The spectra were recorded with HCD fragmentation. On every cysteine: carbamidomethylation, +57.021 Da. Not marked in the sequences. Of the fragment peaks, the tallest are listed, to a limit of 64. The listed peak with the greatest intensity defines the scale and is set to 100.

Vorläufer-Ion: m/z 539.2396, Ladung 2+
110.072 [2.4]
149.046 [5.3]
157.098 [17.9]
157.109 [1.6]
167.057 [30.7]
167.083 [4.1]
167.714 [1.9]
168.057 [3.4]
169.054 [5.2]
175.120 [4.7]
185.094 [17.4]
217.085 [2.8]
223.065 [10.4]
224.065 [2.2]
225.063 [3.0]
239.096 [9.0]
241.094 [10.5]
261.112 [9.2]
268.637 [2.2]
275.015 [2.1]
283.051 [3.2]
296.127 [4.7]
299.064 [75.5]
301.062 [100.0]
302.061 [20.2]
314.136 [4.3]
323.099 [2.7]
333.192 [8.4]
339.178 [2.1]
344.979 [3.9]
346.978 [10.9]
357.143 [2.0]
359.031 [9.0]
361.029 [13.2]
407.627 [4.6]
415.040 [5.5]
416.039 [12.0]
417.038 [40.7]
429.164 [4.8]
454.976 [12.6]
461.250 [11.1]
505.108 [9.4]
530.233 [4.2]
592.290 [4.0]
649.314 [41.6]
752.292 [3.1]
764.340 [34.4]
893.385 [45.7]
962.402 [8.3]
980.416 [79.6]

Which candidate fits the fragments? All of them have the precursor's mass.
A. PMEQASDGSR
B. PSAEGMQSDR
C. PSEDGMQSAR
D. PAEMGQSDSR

Candidate C, PSEDGMQSAR.

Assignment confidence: high, 99%
Fragment ions:
* 175.120 = y1 +R
* 333.192 = y3 +SA
* 461.250 = y4 +Q
* 592.290 = y5 +M
* 649.314 = y6 +G
* 764.340 = y7 +D
* 893.385 = y8 +E
* 980.416 = y9 +S
* 185.094 = b2 +PS
* 314.136 = b3 +E
* 429.164 = b4 +D
* 157.109 = y1-H2O
* 962.402 = y9-H2O
* 167.083 = b2-H2O
* 296.127 = b3-H2O
* 157.098 = a2
* 530.233 = precursor-H2O^2
* 217.085 = int. SE